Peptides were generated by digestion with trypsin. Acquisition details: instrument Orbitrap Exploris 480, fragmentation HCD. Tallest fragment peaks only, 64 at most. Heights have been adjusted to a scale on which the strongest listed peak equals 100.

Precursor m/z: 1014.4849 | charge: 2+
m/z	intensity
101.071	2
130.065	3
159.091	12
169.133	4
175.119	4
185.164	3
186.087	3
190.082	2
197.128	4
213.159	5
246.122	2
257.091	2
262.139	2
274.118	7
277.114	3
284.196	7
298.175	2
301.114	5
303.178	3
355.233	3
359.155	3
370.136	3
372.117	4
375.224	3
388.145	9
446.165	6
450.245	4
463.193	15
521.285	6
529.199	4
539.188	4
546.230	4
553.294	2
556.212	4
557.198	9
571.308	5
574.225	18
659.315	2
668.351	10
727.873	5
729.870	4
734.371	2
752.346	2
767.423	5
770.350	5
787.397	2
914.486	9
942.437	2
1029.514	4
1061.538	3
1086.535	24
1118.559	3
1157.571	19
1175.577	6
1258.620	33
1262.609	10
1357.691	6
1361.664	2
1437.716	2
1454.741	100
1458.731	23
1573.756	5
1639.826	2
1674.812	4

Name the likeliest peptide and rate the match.
WSDGQPVTAGDFVFAFQR (99%)

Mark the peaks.
mz,ion
101.071,immonium Q
159.091,immonium W
169.133,PV-CO internal
175.119,y1
186.087,GQ internal
197.128,PV internal
246.122,a2
274.118,b2
298.175,PVT internal
301.114,DGQ internal
303.178,y2
388.145,SDGQ internal
446.165,b4
450.245,y3
521.285,y4
546.230,a5
556.212,b5-H2O
557.198,b5-NH3
574.225,b5
668.351,y5
727.873,y13 2+
767.423,y6
770.350,b7
914.486,y7
942.437,b9
1029.514,y8
1086.535,y9
1157.571,y10
1258.620,y11
1357.691,y12
1437.716,y13-NH3
1454.741,y13
1639.826,y15
Probably mixed in: VLAATDPVSGGPMVDMILDK (2+, m/z 1015.02): b2 213.159, y2 262.139, b3 284.196, b4 355.233, y3 375.224, b6 571.308, y6 734.371, y9 1061.538, y10 1118.559, y11 1175.577, y12 1262.609, y14 1458.731, y15 1573.756, y16 1674.812